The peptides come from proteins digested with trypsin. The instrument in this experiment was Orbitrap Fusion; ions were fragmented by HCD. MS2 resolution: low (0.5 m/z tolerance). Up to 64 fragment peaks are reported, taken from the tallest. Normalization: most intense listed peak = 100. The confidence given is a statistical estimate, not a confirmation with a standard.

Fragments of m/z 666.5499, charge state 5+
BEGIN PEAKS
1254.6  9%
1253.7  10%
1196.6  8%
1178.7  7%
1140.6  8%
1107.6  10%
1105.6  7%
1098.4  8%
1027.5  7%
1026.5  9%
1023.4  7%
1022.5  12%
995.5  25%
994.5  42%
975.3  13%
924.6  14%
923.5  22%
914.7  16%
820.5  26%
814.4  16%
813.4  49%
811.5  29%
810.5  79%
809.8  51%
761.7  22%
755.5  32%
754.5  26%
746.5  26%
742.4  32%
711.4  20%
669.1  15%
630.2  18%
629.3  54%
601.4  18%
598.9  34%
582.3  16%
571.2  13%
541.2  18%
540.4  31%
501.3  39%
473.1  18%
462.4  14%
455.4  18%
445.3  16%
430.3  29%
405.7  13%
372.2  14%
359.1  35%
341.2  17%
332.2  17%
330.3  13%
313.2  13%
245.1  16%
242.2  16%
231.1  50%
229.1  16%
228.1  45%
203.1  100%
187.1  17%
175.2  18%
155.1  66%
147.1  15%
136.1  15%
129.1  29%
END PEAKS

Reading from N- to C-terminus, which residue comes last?
Lysine, K.

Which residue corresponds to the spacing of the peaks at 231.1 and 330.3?
The gap comes to 99.2. The residue that fits is valine (V), residue mass 99.1.

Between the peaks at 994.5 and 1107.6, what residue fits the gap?
They sit 113.1 apart, and that matches leucine or isoleucine (L/I) (residue mass 113.1).

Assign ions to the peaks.
147.1 is y1, 332.2 is y3, 445.3 is y4, 582.3 is y5, 711.4 is y6, 810.5 is y7, 405.7 is y7 2+, 923.5 is y8, 462.4 is y8 2+, 994.5 is y9, 1107.6 is y10, 809.8 is y15 2+, 540.4 is y15 3+, 231.1 is b2, 330.3 is b3, 129.1 is y1-H2O, 203.1 is a2, 430.3 is a4, 571.2 is b5 or b16 3+, 811.5 is y7 isotope, 924.6 is y8 isotope, 995.5 is y9 isotope

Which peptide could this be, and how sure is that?
VMVQINTSGEESKHGLPPSETIAIVEHINAK
Match confidence: 0.99
Lower-ranked matches: nothing close

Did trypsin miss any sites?
Cleavage did not occur after K13; the total is 1.

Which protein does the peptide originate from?
Pyridoxal phosphate homeostasis protein (PLPBP, O94903), residues 141 to 171.